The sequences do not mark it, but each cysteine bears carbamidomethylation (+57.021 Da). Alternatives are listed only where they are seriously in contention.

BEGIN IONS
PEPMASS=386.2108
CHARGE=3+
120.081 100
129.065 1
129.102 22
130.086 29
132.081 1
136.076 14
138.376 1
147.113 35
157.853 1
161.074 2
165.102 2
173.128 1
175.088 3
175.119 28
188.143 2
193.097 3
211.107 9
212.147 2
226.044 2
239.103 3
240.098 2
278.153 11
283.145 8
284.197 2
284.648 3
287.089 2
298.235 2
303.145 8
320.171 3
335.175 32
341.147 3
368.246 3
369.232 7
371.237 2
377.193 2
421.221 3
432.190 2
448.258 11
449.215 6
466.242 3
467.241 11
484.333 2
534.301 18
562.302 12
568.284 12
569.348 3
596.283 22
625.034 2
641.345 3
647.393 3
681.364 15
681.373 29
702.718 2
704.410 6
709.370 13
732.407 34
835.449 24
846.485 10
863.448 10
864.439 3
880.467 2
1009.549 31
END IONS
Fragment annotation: 147.113 y_1+, 278.153 y_2+, 335.175 y_3+, 448.258 y_4+, 846.485 y_7+, 1009.549 y_8+, 467.241 b_3+, 596.283 b_4+, 709.370 b_5+, 129.102 y_1-H2O+, 130.086 y_1-NH3+, 283.145 a_2+, 568.284 a_4+, 681.373 a_5+, 284.197 internal ILG, 320.171 internal YR, 449.215 internal YRE, 562.302 internal YREI, 120.081 F immonium, 136.076 Y immonium
Call: FYREILGMK
Est. probability: 0.99
Also possible: nothing close
Mods: none
Formula: C54H85N13O13S
Error: -0.4 ppm
Explained intensity: 64%
Bonds covered: 8 of 8
Precursor neutral mass: 1155.611 Da

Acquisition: Species listed for the study: Spodoptera frugiperda and Trichoplusia ni. Proteogenomic resource study building genome assemblies and gene predictions for the insect cell lines Sf21 (Spodoptera frugiperda) and High Five (Trichoplusia ni). Deep proteomes of each cell line were acquired to validate predicted genes; there is no experimental treatment. Sample details: strain: High Five; material: cells; extract: tryptic peptides, high pH reversed-phase prefractionated; method: MaxQuant Andromeda peak list, HCD FTMS. The peptides come from proteins digested with trypsin. Charge deconvolution was applied to those fragments whose charge was readable.